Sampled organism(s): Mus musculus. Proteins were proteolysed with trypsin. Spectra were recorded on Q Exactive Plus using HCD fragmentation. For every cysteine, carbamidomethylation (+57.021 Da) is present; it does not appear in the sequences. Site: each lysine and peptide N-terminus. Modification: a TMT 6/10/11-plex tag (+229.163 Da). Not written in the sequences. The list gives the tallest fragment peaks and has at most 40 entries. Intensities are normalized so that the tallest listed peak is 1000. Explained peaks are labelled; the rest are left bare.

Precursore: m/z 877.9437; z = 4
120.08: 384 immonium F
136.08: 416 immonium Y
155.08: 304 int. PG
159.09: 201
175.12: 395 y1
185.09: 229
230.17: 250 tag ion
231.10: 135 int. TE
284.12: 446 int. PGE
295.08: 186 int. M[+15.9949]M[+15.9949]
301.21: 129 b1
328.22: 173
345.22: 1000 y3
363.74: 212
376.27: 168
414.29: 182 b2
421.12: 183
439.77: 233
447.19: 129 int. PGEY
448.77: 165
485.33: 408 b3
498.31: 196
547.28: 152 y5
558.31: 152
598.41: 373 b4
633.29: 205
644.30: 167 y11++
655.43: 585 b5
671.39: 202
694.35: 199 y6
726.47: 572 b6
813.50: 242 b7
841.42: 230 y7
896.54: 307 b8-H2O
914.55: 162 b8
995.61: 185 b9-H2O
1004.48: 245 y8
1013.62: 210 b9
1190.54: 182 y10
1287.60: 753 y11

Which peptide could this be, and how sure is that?
ALALGASTVM[+15.9949]M[+15.9949]GSLLAATTEAPGEYFFSDGIR (0.99)

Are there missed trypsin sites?
Zero missed sites.

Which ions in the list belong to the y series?
y1, y3, y5, y6, y7, y8, y10 and y11.

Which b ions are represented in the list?
b1, b2, b3, b4, b5, b6, b7, b8 and b9.